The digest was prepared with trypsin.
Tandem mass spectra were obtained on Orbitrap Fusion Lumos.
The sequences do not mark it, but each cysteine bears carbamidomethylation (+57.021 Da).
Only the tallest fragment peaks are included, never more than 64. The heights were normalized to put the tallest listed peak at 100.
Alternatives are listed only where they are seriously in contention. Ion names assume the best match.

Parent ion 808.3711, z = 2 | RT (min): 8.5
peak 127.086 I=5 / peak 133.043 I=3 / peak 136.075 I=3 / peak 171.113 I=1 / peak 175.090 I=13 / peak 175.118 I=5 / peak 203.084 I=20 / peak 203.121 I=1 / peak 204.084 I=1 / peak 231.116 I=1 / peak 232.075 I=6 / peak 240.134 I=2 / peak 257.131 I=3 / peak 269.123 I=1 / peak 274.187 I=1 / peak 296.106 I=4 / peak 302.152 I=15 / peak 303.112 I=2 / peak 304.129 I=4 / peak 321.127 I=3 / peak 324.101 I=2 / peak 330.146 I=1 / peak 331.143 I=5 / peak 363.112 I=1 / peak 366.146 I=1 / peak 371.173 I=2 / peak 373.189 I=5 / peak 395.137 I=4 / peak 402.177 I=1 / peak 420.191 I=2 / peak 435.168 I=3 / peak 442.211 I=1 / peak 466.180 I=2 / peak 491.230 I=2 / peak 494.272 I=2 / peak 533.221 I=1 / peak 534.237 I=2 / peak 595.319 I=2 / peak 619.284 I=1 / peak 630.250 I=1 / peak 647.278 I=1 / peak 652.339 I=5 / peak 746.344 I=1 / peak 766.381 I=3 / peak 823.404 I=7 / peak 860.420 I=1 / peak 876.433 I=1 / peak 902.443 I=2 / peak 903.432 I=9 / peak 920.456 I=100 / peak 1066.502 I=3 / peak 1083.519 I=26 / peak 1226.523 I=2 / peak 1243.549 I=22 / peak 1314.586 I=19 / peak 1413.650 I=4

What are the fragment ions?
* 175.12 = y1+
* 274.19 = y2+
* 494.27 = y4+
* 595.32 = y5+
* 652.34 = y6+
* 766.38 = y7+
* 823.40 = y8+
* 920.46 = y9+
* 1083.52 = y10+
* 1243.55 = y11+
* 1314.59 = y12+
* 1413.65 = y13+
* 203.08 = b2+
* 302.15 = b3+
* 373.19 = b4+
* 533.22 = b5+
* 902.44 = y9-H2O+
* 903.43 = y9-NH3+
* 1226.52 = y11-NH3+
* 175.09 = a2+
* 171.11 = int. VA
* 203.12 = int. MV-CO
* 231.12 = int. MV
* 232.08 = int. AC
* 269.12 = int. PGN
* 296.11 = int. CY-CO
* 324.10 = int. CY
* 331.14 = int. VAC
* 395.14 = int. ACY
* 133.04 = immonium C(cam)
* 136.08 = immonium Y

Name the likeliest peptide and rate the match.
AMVACYPGNGTGYVR (prob. 99%)

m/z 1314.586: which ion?
The peak at m/z 1314.586 is y12+: the last 12 residues (ACYPGNGTGYVR), charge 1+.